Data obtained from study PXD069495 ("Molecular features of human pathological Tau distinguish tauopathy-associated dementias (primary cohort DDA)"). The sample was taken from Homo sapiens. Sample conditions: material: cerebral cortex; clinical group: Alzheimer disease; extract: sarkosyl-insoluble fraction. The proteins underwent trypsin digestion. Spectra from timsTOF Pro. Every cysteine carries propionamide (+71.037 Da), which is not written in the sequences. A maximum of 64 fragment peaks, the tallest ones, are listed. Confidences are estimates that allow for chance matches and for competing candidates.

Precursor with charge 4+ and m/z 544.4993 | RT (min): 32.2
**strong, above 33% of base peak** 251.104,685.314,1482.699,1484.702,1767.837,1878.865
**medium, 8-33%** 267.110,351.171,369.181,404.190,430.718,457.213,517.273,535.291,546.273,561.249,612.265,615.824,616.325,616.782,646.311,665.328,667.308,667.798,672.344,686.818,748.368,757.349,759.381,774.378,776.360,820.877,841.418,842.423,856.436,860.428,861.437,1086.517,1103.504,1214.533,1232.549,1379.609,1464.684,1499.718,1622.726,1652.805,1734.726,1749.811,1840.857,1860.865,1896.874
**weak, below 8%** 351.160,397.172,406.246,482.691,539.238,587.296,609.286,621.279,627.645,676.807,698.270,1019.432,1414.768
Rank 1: DYEDGILHENETSHEMKK, probability 99%
Modifications: none | Error: +4.4 ppm | Bond coverage: 12 of 17 | Protein: Protein mono-ADP-ribosyltransferase PARP4 (PARP4, Q9UKK3) | Location: 1135-1152 | Stretches of unproven order: D1-Y2, G5-I6, N10-E11, M16-K18
Ions assigned: y16-H2O at 1878.87; y15 at 1767.84; y11++ at 685.31; a2 at 251.10; y12 at 1482.70; y14 at 1652.81; y15-H2O at 1749.81; y10++ at 616.78; y16 at 1896.87; y5 at 672.34; y4 at 535.29; y6 at 759.38; y11+++ at 457.21; int(HE) at 267.11; y10 at 1232.55; y7-H2O at 842.42; y12-H2O at 1464.68; y7++ at 430.72; y7 at 860.43; y9 at 1103.50; y3 at 406.25